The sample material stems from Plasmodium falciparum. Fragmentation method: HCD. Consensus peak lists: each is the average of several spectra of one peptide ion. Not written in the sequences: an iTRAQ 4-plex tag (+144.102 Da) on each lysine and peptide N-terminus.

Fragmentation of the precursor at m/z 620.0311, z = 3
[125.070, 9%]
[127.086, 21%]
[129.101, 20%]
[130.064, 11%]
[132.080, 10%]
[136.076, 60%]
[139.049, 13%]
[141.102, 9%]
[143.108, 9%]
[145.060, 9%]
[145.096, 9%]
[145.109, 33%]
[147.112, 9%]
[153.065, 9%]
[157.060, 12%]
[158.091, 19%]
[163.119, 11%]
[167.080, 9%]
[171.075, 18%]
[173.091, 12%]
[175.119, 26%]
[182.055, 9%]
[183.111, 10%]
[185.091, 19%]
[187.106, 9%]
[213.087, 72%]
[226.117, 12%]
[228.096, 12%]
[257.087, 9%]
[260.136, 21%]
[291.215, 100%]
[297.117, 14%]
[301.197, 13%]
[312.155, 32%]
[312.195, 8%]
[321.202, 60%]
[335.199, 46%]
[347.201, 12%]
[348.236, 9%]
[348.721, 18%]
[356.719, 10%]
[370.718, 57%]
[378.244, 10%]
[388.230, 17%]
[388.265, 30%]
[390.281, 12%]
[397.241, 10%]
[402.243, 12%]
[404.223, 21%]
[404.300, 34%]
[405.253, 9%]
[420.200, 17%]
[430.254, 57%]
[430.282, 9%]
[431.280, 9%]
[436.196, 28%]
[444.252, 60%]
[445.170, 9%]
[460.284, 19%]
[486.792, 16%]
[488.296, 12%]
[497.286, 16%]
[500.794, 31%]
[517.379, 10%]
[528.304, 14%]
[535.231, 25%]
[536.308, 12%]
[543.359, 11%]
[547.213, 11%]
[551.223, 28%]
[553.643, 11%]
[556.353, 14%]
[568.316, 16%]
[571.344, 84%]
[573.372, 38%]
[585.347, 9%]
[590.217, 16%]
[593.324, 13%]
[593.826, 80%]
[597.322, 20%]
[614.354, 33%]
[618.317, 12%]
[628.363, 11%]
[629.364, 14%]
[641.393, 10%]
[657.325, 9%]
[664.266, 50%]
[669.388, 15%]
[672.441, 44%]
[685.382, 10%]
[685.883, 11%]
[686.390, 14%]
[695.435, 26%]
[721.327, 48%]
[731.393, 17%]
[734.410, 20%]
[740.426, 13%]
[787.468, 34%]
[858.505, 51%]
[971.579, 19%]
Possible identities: {"DKHAFLADVLLTAR": "99%"}
Modified residues: only the fixed ones | Bonds covered: 11 of 13 | Residues the ladder does not order: K2-H3, T12-A13
Peak identities:
* 175.119 = y1
* 347.201 = y3
* 460.284 = y4
* 573.372 = y5
* 672.441 = y6
* 787.468 = y7
* 858.505 = y8
* 971.579 = y9
* 397.241 = y11+++
* 260.136 = b1
* 669.388 = b3
* 335.199 = b3++
* 740.426 = b4
* 370.718 = b4++
* 444.252 = b5++
* 500.794 = b6++
* 536.308 = b7++
* 593.826 = b8++
* 158.091 = y1-NH3
* 641.393 = a3
* 614.354 = precursor-NH3+++
* 628.363 = int(KHAF)
* 145.109 = intact tag